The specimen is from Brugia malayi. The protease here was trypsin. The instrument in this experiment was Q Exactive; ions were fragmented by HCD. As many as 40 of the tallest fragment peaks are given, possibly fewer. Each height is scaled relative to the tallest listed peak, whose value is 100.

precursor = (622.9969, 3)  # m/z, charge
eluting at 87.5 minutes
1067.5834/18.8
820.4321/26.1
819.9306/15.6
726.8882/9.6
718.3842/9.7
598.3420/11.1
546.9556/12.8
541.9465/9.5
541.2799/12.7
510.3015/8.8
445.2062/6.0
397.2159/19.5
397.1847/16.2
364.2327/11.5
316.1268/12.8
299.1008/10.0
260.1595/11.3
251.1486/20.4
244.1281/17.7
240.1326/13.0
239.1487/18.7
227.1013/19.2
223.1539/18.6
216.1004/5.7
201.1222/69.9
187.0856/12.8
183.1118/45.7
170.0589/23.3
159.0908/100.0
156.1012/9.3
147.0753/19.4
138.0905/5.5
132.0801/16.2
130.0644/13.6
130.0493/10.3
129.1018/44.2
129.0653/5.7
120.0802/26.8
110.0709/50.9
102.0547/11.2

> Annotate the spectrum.
m/z 147.0753: y1
m/z 260.1595: y2
m/z 397.2159: y3
m/z 510.3015: y4
m/z 1067.5834: y9
m/z 598.3420: y10²⁺
m/z 726.8882: y12²⁺
m/z 819.9306: y13²⁺
m/z 546.9556: y13³⁺
m/z 129.0653: y1-H2O
m/z 130.0493: y1-NH3
m/z 718.3842: y12-NH3²⁺
m/z 397.1847: b3-H2O
m/z 102.0547: a1
m/z 201.1222: a2
m/z 223.1539: internal IH-CO
m/z 227.1013: internal PE
m/z 251.1486: internal IH
m/z 316.1268: internal WE
m/z 364.2327: internal IIH
m/z 445.2062: internal PEFA
m/z 110.0709: imm(H)
m/z 120.0802: imm(F)
m/z 159.0908: imm(W)
m/z 820.4321: y13²⁺ isotope

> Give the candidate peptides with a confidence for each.
EVWEQKPEFAIIHIQ
ID confidence: very high